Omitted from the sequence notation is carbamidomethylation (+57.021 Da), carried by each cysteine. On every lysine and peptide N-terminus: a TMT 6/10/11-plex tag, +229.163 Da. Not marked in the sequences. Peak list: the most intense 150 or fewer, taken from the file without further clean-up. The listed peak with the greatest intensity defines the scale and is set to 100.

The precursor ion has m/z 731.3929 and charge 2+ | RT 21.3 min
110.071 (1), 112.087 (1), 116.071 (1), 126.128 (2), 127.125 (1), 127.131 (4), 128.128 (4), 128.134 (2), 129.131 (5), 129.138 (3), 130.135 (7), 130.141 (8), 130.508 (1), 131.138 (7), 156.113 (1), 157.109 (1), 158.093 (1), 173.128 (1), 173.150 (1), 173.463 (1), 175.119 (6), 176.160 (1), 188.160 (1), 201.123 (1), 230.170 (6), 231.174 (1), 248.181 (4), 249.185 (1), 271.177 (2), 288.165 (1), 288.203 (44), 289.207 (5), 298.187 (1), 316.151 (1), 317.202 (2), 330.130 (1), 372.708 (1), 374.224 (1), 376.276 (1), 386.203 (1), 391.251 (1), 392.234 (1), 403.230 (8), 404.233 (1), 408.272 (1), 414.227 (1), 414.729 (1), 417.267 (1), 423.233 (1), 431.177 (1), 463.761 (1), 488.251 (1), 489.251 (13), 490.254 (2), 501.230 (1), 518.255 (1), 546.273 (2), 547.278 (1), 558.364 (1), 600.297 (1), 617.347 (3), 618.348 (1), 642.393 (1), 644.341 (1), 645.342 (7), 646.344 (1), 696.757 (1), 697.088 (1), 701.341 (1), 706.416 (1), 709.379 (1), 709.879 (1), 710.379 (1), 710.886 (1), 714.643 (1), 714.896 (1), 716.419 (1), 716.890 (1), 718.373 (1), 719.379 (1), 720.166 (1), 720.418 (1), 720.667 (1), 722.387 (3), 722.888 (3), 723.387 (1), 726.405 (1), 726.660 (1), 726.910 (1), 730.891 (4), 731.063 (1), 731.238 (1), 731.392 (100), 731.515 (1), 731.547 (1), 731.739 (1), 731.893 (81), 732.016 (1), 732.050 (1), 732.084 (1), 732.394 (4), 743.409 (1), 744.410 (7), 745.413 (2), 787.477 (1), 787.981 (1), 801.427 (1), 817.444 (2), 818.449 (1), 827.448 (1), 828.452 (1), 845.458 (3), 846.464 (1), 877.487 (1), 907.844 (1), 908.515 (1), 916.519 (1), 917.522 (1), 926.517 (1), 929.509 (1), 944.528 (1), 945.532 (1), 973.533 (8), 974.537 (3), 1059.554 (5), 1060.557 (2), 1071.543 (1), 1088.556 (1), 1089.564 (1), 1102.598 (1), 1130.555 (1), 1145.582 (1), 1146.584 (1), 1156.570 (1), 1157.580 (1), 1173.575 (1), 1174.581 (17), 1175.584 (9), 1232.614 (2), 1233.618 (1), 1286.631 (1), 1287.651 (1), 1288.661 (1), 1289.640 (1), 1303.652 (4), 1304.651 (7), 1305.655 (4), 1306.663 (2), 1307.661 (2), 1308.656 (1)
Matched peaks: 175.119: y1; 288.203: y2; 403.230: y3; 518.255: y4; 718.373: y6; 817.444: y7; 916.519: y8; 973.533: y9; 1088.556: y10; 1145.582: y11; 317.202: b1; 374.224: b2; 489.251: b3; 546.273: b4; 645.342: b5; 744.410: b6; 845.458: b7; 944.528: b8; 1059.554: b9; 1174.581: b10; 157.109: y1-H2O; 158.093: y1-NH3; 271.177: y2-NH3; 386.203: y3-NH3; 501.230: y4-NH3; 600.297: y5-NH3; 701.341: y6-NH3; 726.405: b6-H2O; 827.448: b7-H2O; 926.517: b8-H2O; 1156.570: b10-H2O; 617.347: a5; 716.419: a6; 1146.584: a10; 722.387: parent-H2O^2; 731.392: parent^2; 173.128: int VT-CO; 201.123: int VT; 316.151: int TVD; 330.130: int VDD; 431.177: int TVDD; 112.087: Imm-R-NH3; 230.170: whole tag; 126.128: reporter ion; 127.125: reporter ion; 127.131: reporter ion; 128.128: reporter ion; 128.134: reporter ion; 129.131: reporter ion; 129.138: reporter ion; 130.135: reporter ion; 130.141: reporter ion; 131.138: reporter ion; 231.174: whole tag iso1; 289.207: y2 iso1; 404.233: y3 iso1; 490.254: b3 iso1; 547.278: b4 iso1; 618.348: a5 iso1; 646.344: b5 iso1; 719.379: y6 iso1; 722.888: parent-H2O^2 iso1; 723.387: parent-H2O^2 iso2; 745.413: b6 iso1; 818.449: y7 iso1; 828.452: b7-H2O iso1; 846.464: b7 iso1; 917.522: y8 iso1; 945.532: b8 iso1; 974.537: y9 iso1; 1060.557: b9 iso1; 1089.564: y10 iso1; 1157.580: b10-H2O iso1; 1175.584: b10 iso1
Proposed peptides:
  SGDGVVTVDDLR | 99%
Mods: only the fixed ones | Elemental formula: C58[13C]4H105N16[15N]O23 | Calculated monoisotopic mass: 1460.7674 Da | Mass error: +2.6 ppm | Explained intensity: 70% | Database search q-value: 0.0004 | Order taken from the database: none

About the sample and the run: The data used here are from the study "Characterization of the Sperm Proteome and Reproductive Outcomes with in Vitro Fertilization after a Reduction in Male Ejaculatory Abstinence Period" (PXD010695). The material is from Homo sapiens. Recorded for this sample: material: sperm from semen; clinical group: normal. Proteolysis: trypsin. Fragmentation was carried out by HCD, with Orbitrap Fusion as the instrument.